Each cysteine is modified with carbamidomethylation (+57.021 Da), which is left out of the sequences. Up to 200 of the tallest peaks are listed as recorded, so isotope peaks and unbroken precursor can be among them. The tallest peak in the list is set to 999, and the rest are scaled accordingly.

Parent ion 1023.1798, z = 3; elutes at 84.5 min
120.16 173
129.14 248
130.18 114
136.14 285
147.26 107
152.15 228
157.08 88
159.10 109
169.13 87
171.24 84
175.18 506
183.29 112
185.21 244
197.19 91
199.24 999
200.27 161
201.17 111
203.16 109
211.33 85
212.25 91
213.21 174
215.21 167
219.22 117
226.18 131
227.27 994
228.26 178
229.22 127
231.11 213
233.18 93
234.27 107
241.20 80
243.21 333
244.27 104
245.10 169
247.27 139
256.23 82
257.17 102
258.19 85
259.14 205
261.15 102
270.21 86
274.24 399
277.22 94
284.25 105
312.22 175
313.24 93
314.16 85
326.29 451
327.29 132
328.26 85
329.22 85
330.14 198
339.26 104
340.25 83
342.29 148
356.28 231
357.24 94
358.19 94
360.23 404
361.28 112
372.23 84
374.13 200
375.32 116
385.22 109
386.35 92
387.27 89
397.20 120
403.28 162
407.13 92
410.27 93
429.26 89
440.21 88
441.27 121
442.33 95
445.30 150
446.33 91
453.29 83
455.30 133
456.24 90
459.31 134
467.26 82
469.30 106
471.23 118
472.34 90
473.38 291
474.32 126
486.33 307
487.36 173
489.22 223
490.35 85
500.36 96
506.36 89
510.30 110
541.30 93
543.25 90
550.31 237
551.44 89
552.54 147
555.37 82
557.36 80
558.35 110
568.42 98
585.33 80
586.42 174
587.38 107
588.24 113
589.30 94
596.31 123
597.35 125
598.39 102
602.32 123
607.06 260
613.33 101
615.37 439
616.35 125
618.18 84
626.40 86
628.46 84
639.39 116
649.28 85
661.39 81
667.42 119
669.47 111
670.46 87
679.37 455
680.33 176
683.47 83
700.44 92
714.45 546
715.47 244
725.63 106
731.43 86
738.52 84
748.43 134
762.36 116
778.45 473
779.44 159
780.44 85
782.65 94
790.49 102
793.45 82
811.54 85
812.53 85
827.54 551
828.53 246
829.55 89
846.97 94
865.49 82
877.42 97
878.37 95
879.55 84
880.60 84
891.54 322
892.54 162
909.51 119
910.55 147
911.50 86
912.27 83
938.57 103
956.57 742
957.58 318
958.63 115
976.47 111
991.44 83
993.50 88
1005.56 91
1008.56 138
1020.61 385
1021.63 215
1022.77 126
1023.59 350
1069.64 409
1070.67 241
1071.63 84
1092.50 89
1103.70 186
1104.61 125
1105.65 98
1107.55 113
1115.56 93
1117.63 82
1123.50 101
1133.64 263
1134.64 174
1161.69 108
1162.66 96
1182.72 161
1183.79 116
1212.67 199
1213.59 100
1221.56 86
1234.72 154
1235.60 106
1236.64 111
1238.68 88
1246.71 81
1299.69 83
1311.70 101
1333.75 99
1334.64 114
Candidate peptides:
  IIVFLNKCDMVDDEELLELVEM(ox)EVR, probability 99%
Formula: C133H219N31O45S3
Theoretical neutral mass: 3066.4963 Da
Cleavages seen: 20 of 24
Protein match: Elongation factor Tu (tufA, P0A6N3)
Residues: 131-155
Residues whose order the peaks leave open: K7-D9
Matched peaks:
  120.16 immonium F
  175.18 y1
  199.24 a2
  227.27 b2
  274.24 y2
  326.29 b3
  403.28 y3
  473.38 b4
  474.32 b4+i
  550.31 y4
  551.44 y4+i
  568.42 b5-H2O
  586.42 b5
  661.39 y5-H2O
  679.37 y5
  680.33 y5+i
  683.47 b6-NH3
  700.44 b6
  778.45 y6
  779.44 y6+i
  782.65 b13^2
  846.97 b14^2
  891.54 y7
  892.54 y7+i
  1020.61 y8
  1021.63 y8+i
  1103.70 b9
  1104.61 b9+i
  1133.64 y9
  1134.64 y9+i
  1234.72 b10
  1235.60 b10+i
  1246.71 y10
  1333.75 b11

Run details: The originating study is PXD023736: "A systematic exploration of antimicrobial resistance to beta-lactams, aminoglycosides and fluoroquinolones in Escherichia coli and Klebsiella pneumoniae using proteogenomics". Species sampled: Escherichia coli. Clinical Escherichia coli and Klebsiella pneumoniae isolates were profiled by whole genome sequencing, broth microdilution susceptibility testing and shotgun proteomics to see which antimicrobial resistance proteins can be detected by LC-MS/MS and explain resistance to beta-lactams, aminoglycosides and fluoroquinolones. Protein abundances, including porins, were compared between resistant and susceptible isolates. The proteins underwent trypsin digestion. Instrument: Orbitrap Fusion Lumos (fragmentation by HCD). Expect fragment mass errors of up to 0.5 m/z.